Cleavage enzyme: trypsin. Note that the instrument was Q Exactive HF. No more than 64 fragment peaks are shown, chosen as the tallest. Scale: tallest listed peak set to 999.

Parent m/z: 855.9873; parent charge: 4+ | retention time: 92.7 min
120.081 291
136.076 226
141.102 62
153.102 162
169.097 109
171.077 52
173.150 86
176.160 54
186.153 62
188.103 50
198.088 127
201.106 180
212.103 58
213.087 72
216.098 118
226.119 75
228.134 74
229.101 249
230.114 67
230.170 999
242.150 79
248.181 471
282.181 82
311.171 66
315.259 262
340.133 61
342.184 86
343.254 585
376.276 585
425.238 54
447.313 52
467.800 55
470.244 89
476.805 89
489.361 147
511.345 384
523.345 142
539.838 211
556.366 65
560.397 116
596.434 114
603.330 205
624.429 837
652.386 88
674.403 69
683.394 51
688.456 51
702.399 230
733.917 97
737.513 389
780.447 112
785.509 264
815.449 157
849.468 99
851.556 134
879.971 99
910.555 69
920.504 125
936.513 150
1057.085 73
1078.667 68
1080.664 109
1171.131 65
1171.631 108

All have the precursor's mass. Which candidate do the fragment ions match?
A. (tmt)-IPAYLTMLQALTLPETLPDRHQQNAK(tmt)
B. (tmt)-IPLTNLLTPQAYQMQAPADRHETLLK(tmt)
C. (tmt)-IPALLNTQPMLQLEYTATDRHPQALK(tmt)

Candidate C, (tmt)-IPALLNTQPMLQLEYTATDRHPQALK(tmt). Ion types: b and y; matched: 5 for A, 3 for B and 20 for C.

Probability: 90%
Annotated peaks: 230.170 cleaved tag | 624.429 b4+ | 343.254 b1+ | 376.276 y1+ | 737.513 b5+ | 511.345 b3+ | 785.509 y5+ | 315.259 a1+ | 229.101 int(PM) | 136.076 imm(Y) | 539.838 y7++ | 201.106 int(PM-CO) | 815.449 y12++ | 936.513 y14++ | 489.361 y2+ | 851.556 b6+ | 198.088 int(NT-H2O) | 216.098 int(NT) | 560.397 y3+ | 596.434 a4+ | 169.097 int(PA) | 1080.664 b8+ | 1171.631 y18++ iso1 | 879.971 y13++ | 733.917 y11++ | 470.244 int(QPML) | 342.184 int(PML) | 282.181 int(PAL) | 242.150 int(LQ) | 226.119 int(QP) | 228.134 int(LN) | 1057.085 y16++ | 1078.667 y7+ | 230.114 int(TQ) | 1171.131 y18++ | 141.102 int(PA-CO) | 212.103 int(TQ-H2O) | 688.456 y4+ | 683.394 y10++ | 188.103 int(NT-CO)